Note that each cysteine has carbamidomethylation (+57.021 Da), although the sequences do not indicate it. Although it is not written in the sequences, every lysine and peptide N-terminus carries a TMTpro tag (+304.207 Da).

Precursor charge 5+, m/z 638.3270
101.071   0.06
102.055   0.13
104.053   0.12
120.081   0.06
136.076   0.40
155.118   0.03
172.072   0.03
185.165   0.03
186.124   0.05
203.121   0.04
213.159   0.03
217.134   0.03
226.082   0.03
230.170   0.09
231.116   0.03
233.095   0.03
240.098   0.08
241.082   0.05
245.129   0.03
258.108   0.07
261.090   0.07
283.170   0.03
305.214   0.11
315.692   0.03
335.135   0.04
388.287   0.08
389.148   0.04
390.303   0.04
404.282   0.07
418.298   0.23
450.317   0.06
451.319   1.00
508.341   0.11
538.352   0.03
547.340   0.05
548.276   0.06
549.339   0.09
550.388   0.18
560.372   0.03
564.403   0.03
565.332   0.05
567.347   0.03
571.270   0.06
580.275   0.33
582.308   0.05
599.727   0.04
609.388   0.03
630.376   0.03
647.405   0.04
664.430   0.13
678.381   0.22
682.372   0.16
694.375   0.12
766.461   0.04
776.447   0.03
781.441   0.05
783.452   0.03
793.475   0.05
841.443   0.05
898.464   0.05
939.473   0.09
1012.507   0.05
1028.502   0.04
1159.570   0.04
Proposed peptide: VYDVTPFMDDHPGGDEVLLSSTGK
Confidence: high, 90%
Lower-ranked matches: none
Modified residues: only the fixed ones
Error: -1.7 ppm
Cleavages seen: 8 of 23
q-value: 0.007
Protein match: Cytochrome b5 isoform E (CYTB5-E, Q42342)
Species: Arabidopsis thaliana
Order not shown by the fragments: T5-L19
Peak identities: 451.32 is y1 +K | 508.34 is y2 +G | 609.39 is y3 +T | 783.45 is y5 +SS | 404.28 is b1 +V | 567.35 is b2 +Y | 682.37 is b3 +D | 781.44 is b4 +V | 549.34 is b2-H2O | 102.06 is Imm-E | 104.05 is Imm-M | 120.08 is Imm-F | 136.08 is Imm-Y | 305.21 is cleaved tag
Looks chimeric with: LM[+15.9949]EYGNMLVMEQENVK [z=4] - 550.39 is y2 | 565.33 is b2 | 664.43 is y3 | 694.38 is b3 | 793.48 is y4 | 1028.50 is b6

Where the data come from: The analysed material came from Arabidopsis thaliana. Recorded for this sample: material: seedlings; medium: MS solid medium. Protein digestion was performed with trypsin. Run on Q Exactive HF, fragmented with HCD.